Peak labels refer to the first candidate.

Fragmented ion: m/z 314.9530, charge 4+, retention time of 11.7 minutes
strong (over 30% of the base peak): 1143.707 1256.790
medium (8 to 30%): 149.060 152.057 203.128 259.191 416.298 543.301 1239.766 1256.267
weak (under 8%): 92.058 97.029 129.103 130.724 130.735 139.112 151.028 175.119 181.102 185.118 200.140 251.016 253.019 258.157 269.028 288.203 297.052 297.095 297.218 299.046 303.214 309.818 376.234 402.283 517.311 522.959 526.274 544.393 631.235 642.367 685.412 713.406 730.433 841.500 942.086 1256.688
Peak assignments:
288.203	y2 +RL
416.298	y3 +K
544.393	y4 +K
543.301	b4
642.367	b5 +V
713.406	b6 +A
841.500	b7 +K
200.140	y3-NH3²⁺
526.274	b4-NH3
685.412	a6
1256.790	parent
Peptide: RRTEVAKKRL
Reliability: 90%
Mass error: -0.6 ppm
From protein: Putative RNA-binding protein Luc7-like 2 (LUC7L2, Q9Y383)
Residues: 99-108
Neutral mass: 1255.783 Da

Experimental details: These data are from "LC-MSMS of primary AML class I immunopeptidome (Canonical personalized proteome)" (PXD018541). The analysed material came from Homo sapiens. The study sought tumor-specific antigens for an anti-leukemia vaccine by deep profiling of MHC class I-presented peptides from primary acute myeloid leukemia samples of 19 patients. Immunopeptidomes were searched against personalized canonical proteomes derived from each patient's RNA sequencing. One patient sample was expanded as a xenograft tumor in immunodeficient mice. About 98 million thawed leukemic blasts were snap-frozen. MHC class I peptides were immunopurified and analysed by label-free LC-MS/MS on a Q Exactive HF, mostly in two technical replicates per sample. Recorded for this sample: material: xenograft tumor from NSG mouse; clinical group: acute myeloid leukemia; extract: MHC class I peptides. Digestion: none; peptides measured without protease treatment. Acquisition instrument: Q Exactive HF.